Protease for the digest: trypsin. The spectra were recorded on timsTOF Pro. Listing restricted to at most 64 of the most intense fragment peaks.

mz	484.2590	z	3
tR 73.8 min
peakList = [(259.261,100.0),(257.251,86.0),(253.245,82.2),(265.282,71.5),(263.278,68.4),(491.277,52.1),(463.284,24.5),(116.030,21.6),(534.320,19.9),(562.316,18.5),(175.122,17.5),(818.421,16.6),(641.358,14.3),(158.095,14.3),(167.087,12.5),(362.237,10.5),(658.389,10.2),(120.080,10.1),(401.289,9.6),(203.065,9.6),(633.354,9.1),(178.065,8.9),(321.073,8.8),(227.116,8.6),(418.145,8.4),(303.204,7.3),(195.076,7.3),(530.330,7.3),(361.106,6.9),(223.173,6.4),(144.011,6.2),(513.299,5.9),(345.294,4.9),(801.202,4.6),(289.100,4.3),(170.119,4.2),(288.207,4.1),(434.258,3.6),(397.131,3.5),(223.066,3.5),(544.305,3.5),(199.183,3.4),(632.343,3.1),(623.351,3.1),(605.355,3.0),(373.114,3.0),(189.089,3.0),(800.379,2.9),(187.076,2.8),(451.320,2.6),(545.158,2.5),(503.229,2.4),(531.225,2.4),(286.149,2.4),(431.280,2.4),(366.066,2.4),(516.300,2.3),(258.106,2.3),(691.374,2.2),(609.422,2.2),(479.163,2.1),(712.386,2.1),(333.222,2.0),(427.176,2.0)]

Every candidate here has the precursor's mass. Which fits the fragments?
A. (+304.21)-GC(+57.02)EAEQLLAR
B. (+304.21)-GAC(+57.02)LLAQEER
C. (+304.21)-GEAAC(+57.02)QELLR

C, that is, (+304.21)-GEAAC(+57.02)QELLR. b and y ions matched: 2 for A, 2 for B and 10 for C.

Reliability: firm
Peak assignments: 175.122 is y1 +R, 288.207 is y2 +L, 401.289 is y3 +L, 530.330 is y4 +E, 658.389 is y5 +Q, 818.421 is y6 +C(+57.02), 362.237 is b1 +(+304.21)-G, 491.277 is b2 +E, 562.316 is b3 +A, 633.354 is b4 +A, 158.095 is y1-NH3, 513.299 is y4-NH3, 641.358 is y5-NH3, 544.305 is b3-H2O, 463.284 is a2, 534.320 is a3, 605.355 is a4, 531.225 is internal-C(+57.02)QEL